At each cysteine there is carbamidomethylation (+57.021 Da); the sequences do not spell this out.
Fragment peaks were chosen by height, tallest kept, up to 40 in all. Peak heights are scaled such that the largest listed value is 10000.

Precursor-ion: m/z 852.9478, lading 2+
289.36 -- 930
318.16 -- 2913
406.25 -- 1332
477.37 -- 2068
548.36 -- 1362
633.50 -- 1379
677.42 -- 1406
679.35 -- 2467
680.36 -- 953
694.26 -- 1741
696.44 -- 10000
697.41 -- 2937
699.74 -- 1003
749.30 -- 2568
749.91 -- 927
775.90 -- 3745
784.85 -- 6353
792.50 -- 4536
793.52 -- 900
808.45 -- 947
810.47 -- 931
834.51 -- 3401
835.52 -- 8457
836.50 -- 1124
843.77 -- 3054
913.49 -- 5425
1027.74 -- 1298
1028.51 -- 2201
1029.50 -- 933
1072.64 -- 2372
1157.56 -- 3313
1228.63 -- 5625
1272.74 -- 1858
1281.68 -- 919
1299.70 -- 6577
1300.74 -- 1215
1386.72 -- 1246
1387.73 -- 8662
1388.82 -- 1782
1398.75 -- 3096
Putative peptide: K(+8)AVVAAEDSGK(+8)AEDYK(+8), very high
Monoisotopic mass: 1703.8792 Da; Mass error: +1.1 ppm; Explained intensity: 69%; Backbone bonds with an ion: 11 of 15; From protein: Uncharacterized protein SAV0968 (SAV0968, Q99VC2); Protein positions: 62-77; Residues whose order the peaks leave open: S9-K11, A12-E13, Y15-K16
Ions assigned:
  1387.73 b_14
  1299.70 y_12
  784.85 y_15(2+)
  1228.63 y_11
  913.49 y_8
  792.50 b_8
  775.90 b_15(2+) or y_15-H2O(2+)
  1157.56 y_10
  1398.75 y_13
  843.77 parent-H2O(2+)
  318.16 y_2
  749.30 y_14(2+)
  1072.64 b_11
  1028.51 y_9
  477.37 b_5
  1272.74 b_13
  1388.82 b_14 M+1
  677.42 b_7
  633.50 y_5
  548.36 b_6
  406.25 b_4
  1300.74 y_12 M+1
  699.74 y_13(2+)
  808.45 y_7-H2O
  1029.50 y_9 M+1
  289.36 b_3-H2O
  1281.68 y_12-H2O
  793.52 b_8 M+1

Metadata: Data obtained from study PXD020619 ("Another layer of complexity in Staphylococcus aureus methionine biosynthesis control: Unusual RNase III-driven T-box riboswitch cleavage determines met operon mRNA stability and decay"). Sampled organism(s): Staphylococcus aureus subsp. aureus str. Newman. Protease: trypsin. The technique used to fragment the peptides was CID. Fragments were measured at unit resolution, so match them within 0.5 m/z.